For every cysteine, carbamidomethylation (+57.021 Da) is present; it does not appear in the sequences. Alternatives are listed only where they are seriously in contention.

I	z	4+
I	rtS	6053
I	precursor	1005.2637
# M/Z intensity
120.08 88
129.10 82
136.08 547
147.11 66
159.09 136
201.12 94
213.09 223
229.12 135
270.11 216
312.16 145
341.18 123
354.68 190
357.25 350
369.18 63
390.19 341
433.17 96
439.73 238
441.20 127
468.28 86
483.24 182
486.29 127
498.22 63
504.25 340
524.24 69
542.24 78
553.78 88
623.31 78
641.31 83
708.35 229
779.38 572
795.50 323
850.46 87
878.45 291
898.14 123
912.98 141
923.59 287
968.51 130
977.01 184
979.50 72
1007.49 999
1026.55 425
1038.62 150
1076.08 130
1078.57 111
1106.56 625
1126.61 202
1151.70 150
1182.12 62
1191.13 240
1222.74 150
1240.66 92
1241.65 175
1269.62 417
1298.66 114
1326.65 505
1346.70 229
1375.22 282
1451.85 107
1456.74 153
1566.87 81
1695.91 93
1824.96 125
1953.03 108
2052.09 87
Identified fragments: 129.10 y1-H2O; 136.08 imm(Y); 147.11 y1; 201.12 int(TV); 213.09 int(PD); 229.12 int(VE); 270.11 int(GPD); 312.16 int(PDV); 341.18 int(DKP); 354.68 b5++; 357.25 y3; 369.18 int(GPDV); 390.19 b6++; 433.17 int(YGPD); 439.73 b7++; 441.20 int(PDVE); 468.28 y4-H2O; 483.24 b3; 486.29 y4; 504.25 b8++; 542.24 int(PDVET); 553.78 b9++; 641.31 int(PDVETV); 708.35 b5; 779.38 b6; 795.50 y7; 850.46 a7; 878.45 b7; 898.14 y24+++; 912.98 y16++; 923.59 y8; 968.51 y17-NH3++; 977.01 y17++; 979.50 a8; 1007.49 b8; 1026.55 y18++; 1038.62 y9; 1076.08 y19++; 1078.57 a9; 1106.56 b9; 1126.61 y20++; 1151.70 y10; 1182.12 y21-H2O++; 1191.13 y21++; 1222.74 y11; 1240.66 y22++; 1269.62 b10; 1326.65 b11; 1346.70 y24++; 1375.22 y25++; 1451.85 y13; 1456.74 y26++; 1566.87 y14; 1695.91 y15; 1824.96 y16; 1953.03 y17; 2052.09 y18
Top hit: RYYPQAVEVYGPDVETVVQEEDTQALDKPLVEPIK (99%)
Mass error: -0.0 ppm; Explained intensity: 94%; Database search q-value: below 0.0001; Observed mass: 4017.026 Da; Order taken from the database: R1-Y3, P4-Q5, P12-D13, T23-Q24, P29-V31, P33-I34

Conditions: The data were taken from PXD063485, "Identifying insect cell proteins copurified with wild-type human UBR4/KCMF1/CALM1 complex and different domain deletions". Taxon: Trichoplusia ni. The sample: strain: High Five cells; material: purified recombinant human UBR4/KCMF1/CALM1 complex with copurified insect proteins; extract: HisTrap affinity and size-exclusion purification. Proteolytic enzyme: trypsin. MS2 spectra: HCD, acquired on Orbitrap Exploris 480.